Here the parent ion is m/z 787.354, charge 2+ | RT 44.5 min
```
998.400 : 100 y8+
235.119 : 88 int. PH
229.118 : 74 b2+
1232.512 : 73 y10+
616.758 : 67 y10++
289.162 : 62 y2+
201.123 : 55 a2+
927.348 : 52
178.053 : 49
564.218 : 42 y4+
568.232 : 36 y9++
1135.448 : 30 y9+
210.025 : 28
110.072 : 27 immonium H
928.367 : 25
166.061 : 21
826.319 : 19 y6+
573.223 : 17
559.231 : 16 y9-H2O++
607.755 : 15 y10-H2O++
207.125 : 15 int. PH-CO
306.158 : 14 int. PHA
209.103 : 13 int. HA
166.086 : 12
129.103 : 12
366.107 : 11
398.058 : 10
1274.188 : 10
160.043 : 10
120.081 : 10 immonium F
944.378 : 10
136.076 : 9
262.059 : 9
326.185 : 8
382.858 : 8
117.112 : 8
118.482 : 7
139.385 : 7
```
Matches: {"DLLPHATFDC(cam)DNR": "99%"}
Modified residues: carbamidomethylation on C10
Chemical formula: C66H100N20O23S
Matched intensity: 70%
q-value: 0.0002
Order not shown by the fragments: D1-L2, A6-T7, F8-D9, C10-D11, N12-R13

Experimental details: Proteolytic enzyme: trypsin. Peptides were fragmented with HCD and the spectra were recorded on Q Exactive.